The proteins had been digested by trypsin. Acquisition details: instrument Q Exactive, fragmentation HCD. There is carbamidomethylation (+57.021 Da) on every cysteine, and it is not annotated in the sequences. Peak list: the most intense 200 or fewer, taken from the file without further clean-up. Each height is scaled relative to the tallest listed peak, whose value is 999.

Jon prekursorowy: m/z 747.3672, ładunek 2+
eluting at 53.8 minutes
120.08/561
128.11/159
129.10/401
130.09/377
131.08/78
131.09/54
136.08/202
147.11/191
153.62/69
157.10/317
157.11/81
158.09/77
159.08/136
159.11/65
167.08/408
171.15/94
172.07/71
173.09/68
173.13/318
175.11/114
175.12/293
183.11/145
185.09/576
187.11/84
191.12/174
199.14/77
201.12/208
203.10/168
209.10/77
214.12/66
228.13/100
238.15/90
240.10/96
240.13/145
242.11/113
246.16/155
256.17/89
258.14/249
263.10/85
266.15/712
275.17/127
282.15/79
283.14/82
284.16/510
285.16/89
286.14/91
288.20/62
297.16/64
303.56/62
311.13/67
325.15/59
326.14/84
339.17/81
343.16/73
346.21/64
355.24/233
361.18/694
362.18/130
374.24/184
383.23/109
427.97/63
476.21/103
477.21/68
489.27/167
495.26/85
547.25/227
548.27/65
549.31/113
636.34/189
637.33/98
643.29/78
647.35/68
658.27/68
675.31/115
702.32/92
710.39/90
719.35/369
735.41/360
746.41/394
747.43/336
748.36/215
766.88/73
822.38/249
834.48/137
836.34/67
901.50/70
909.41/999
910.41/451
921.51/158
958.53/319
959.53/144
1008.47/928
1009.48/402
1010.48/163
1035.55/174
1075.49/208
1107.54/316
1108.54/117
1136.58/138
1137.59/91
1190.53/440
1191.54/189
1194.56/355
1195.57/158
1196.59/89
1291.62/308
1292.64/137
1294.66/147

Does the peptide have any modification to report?
Yes, specifically deamidation on N11.

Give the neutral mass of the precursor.
The neutral mass is 1492.720 Da, from (m/z − 1.00728) × 2.

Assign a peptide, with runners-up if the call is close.
TTPSVVSFQAN[+0.9840]GER (confidence 0.99)

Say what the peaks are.
120.08 is imm. F; 157.11 is y1-H2O; 158.09 is y1-NH3; 175.11 is a2; 175.12 is y1; 185.09 is b2-H2O; 203.10 is b2; 266.15 is internal PSV-H2O; 282.15 is b3-H2O; 284.16 is internal PSV; 285.16 is internal PSV iso1; 286.14 is internal TPS; 361.18 is y3; 383.23 is internal PSVV; 476.21 is y4; 477.21 is y4 iso1; 547.25 is y5; 658.27 is y6-NH3; 675.31 is y6; 822.38 is y7; 909.41 is y8; 910.41 is y8 iso1; 1008.47 is y9; 1009.48 is y9 iso1; 1010.48 is y9 iso2; 1107.54 is y10; 1108.54 is y10 iso1; 1194.56 is y11; 1195.57 is y11 iso1; 1291.62 is y12

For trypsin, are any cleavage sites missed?
Missed cleavages: none.

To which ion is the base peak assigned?
The identity of the m/z 909.41 peak is y8: the last 8 residues (SFQANGER), charge 1+.

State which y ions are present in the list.
y1, y3, y4, y5, y6, y7, y8, y9, y10, y11 and y12.